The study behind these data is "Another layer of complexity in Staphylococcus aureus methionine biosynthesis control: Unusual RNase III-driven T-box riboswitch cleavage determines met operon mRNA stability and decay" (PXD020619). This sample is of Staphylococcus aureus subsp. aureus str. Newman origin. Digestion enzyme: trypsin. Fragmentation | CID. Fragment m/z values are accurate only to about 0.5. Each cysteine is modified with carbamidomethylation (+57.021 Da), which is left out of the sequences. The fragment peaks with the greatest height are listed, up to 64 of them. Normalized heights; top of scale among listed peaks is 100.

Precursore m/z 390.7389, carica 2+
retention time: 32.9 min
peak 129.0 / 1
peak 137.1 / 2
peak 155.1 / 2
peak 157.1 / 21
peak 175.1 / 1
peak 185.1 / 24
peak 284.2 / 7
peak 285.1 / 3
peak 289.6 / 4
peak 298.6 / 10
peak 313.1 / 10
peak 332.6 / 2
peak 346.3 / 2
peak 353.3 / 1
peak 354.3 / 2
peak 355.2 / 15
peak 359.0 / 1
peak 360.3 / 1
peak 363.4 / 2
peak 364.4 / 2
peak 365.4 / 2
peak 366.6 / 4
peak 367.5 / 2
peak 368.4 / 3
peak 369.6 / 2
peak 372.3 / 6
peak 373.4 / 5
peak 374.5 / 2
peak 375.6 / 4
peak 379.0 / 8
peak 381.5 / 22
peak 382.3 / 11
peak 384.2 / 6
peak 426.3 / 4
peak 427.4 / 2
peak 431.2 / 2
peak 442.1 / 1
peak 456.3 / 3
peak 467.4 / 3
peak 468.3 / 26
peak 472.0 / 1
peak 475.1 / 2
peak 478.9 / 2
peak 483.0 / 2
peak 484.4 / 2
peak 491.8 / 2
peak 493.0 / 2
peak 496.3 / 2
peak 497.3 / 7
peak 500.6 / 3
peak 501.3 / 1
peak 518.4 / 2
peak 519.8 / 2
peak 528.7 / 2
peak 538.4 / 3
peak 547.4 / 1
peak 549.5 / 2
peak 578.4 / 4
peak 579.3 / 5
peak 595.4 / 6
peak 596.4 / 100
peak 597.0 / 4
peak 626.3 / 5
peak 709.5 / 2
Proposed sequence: ALQLAEK[+8.0142], 99%
Formula: C28[13C]6H61N7[15N]2O11
Intensity explained: 67%
Backbone bonds with an ion: 6 of 6
Organism: Staphylococcus aureus
Measured neutral mass: 779.463 Da
Stretches of unproven order: none
Explained peaks:
m/z 596.4: y5
m/z 468.3: y4
m/z 185.1: b2
m/z 381.5: precursor-H2O^2+
m/z 157.1: a2
m/z 355.2: y3
m/z 298.6: y5^2+
m/z 313.1: b3
m/z 284.2: y2
m/z 497.3: b5
m/z 579.3: y5-NH3
m/z 626.3: b6
m/z 578.4: y5-H2O
m/z 426.3: b4
m/z 155.1: y1
m/z 709.5: y6